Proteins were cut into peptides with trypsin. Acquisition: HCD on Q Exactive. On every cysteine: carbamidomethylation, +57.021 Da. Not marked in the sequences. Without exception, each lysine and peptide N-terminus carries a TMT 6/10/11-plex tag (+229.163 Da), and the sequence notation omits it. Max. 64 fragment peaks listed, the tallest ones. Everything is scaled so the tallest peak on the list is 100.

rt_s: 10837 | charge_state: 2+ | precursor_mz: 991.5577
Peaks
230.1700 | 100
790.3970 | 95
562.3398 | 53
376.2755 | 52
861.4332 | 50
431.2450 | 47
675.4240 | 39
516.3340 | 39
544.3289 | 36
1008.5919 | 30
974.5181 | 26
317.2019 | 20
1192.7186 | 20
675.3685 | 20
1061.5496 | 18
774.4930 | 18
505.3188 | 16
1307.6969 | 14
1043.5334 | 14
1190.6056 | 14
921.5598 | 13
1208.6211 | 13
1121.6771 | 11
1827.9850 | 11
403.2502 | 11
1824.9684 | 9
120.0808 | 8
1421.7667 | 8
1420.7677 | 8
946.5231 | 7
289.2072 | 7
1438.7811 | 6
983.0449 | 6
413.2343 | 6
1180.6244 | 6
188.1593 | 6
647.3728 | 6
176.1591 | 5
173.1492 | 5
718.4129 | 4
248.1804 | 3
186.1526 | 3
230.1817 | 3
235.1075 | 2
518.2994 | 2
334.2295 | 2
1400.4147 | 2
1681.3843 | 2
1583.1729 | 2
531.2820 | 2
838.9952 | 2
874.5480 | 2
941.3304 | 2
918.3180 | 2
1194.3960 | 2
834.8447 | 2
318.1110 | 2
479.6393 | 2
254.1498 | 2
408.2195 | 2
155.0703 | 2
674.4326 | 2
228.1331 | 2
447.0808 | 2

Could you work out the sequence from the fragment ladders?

For precursor m/z 991.5577 and charge 2+: neutral mass 1981.101 Da.

For the y series, read from the C-terminus and start from water plus a proton (19.018):
y1 376.2755: +357.2577 = K(+229.16)
y2 505.3188: +129.0433 = E
y3 562.3398: +57.0210 = G
y4 675.4240: +113.0842 = L/I
y5 774.4930: +99.0690 = V
y6 921.5598: +147.0668 = F
y7 1008.5919: +87.0321 = S
y8 1121.6771: +113.0852 = L/I
y9 1192.7186: +71.0415 = A
y11 1438.7811: +246.0625 = a gap (could be D + M, in either order)
From the final y ion to the whole peptide (MH+): 543.33 = unidentified residues

b ions in order from the N-terminus, measured from a proton (1.007):
b1 317.2019: +316.1946 = S with the terminal +229.16
b2 431.2450: +114.0431 = N
b3 544.3289: +113.0839 = L/I
b4 675.3685: +131.0396 = M
b5 790.3970: +115.0285 = D
b6 861.4332: +71.0362 = A
b7 974.5181: +113.0849 = L/I
b8 1061.5496: +87.0315 = S
b9 1208.6211: +147.0715 = F
b10 1307.6969: +99.0758 = V
b11 1420.7677: +113.0708 = L/I
From the final b ion to the full peptide (MH+, water subtracted): 543.33 = a gap (could be K(+229.16) + W, in either order)

The peptide comes out as SNLMDAISFVLGEK, calculated mass 1981.096 Da. Caveat: nothing in these steps tells L from I.

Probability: 99%
Peak assignments: y1 (376.2755) | y2 (505.3188) | y3 (562.3398) | y4 (675.4240) | y5 (774.4930) | y6 (921.5598) | y7 (1008.5919) | y8 (1121.6771) | y9 (1192.7186) | y11 (1438.7811) | b1 (317.2019) | b2 (431.2450) | b3 (544.3289) | b4 (675.3685) | b5 (790.3970) | b6 (861.4332) | b7 (974.5181) | b8 (1061.5496) | b9 (1208.6211) | b10 (1307.6969) | b11 (1420.7677) | y11-NH3 (1421.7667) | b2-H2O (413.2343) | b8-H2O (1043.5334) | b9-H2O (1190.6056) | a1 (289.2072) | a2 (403.2502) | a3 (516.3340) | a4 (647.3728) | a7 (946.5231) | a9 (1180.6244) | p-NH3 2+ (983.0449) | int NL (228.1331) | int SF (235.1075) | int MDA (318.1110) | immonium F (120.0808) | whole tag (230.1700)